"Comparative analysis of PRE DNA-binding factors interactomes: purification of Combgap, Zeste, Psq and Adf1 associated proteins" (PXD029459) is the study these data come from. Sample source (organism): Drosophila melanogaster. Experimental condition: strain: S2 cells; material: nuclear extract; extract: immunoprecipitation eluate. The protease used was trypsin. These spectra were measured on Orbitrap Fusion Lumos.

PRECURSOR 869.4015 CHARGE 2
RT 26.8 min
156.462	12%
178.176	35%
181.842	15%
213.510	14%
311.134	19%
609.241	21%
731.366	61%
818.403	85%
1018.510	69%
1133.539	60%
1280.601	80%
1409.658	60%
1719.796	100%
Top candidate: EAQEFDSLSPDESKR
Confidence: 0.90
Elemental formula: C72H112N20O30
Theoretical neutral mass: 1736.7853 Da
Error: +1.8 ppm
Share of listed intensity explained: 69%
Backbone bonds with an ion: 6 of 14
Protein: Reticulocalbin-3 (CG9112, Q7K1W8)
Residues: 79-93
Stretches of unproven order: E1-Q3, S7-L8, P10-R15
Annotated peaks: y7 at 818.40; y11 at 1280.60; y9 at 1018.51; y6 at 731.37; y10 at 1133.54; y12 at 1409.66; b3-H2O at 311.13